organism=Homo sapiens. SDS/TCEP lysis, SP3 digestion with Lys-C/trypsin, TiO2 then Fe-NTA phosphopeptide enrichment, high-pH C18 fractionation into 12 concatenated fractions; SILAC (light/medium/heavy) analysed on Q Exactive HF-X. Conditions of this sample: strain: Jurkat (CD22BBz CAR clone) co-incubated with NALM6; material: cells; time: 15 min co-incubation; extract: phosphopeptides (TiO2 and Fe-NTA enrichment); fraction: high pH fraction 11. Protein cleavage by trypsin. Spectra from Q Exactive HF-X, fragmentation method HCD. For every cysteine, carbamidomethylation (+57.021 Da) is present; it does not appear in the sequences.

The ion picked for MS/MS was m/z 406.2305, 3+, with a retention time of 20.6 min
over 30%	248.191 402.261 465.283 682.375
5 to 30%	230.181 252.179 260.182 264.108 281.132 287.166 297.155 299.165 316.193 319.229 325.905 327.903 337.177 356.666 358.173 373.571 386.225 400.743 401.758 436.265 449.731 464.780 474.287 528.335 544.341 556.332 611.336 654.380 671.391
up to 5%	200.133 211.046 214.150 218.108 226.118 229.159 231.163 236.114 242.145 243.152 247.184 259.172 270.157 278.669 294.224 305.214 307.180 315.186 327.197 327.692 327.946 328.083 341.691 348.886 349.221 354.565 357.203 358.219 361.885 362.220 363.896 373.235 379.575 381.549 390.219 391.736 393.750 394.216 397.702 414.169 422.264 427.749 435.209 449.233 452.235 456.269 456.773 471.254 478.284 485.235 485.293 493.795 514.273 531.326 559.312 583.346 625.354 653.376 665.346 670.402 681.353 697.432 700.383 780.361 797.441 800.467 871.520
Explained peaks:
  248.191 y2
  319.229 y3
  544.341 y5
  402.261 y7++
  514.273 y9++
  414.169 b4
  337.177 b6++
  449.731 b8++
  230.181 y2-H2O
  231.163 y2-NH3
  393.750 y7-NH3++
  465.283 y9-H3PO4++
  229.159 b3-H2O
  316.193 b4-H3PO4
  400.743 b8-H3PO4++
  871.520 b9-H3PO4
  436.265 b9-H3PO4++
  373.571 p-H3PO4+++
  226.118 internal-PQ
  260.182 internal-PR[+6.0201]
  297.155 internal-PQA
  485.293 internal-PR[+6.0201]PQ
  556.332 internal-PR[+6.0201]PQA
Matches: {"GK[+4.0251]GS[+79.9663]PR[+6.0201]PQAPK[+4.0251]": "confident"}
Formula: C42[13C]6H76[2H]8N17O17P
Error: +2.0 ppm
Share of listed intensity explained: 54%
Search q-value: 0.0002
Protein match: Nucleolar and coiled-body phosphoprotein 1 (NOLC1, Q14978)
Location: 535-545
Taxon: Homo sapiens